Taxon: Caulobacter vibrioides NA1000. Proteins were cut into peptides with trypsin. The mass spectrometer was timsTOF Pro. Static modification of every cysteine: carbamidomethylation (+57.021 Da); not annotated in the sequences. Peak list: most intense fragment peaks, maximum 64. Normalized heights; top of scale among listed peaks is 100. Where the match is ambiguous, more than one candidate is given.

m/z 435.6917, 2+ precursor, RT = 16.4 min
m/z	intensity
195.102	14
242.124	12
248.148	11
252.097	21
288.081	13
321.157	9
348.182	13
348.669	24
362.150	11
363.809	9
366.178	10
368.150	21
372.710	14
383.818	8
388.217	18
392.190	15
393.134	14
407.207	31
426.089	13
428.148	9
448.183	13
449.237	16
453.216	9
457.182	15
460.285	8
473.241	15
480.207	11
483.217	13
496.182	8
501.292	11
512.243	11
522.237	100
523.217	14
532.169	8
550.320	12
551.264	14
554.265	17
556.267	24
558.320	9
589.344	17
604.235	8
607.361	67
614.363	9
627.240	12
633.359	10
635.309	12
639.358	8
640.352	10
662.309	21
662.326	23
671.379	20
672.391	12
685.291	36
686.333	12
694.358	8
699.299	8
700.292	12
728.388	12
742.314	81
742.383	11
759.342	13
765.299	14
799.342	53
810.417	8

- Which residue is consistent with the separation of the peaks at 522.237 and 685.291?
  Difference 163.054, in line with tyrosine (Y) (residue mass 163.063).

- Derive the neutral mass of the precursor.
  Result 869.369 Da; calc: (m/z − 1.00728) × 2.

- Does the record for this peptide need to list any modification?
  No, nothing to report.

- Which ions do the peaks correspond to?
  y3 at 407.207 | y4 at 522.237 | y5 at 685.291 | y6 at 742.314 | y7 at 799.342

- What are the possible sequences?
  * AGGYDMTR (very high, 99%)

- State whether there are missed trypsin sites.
  None present.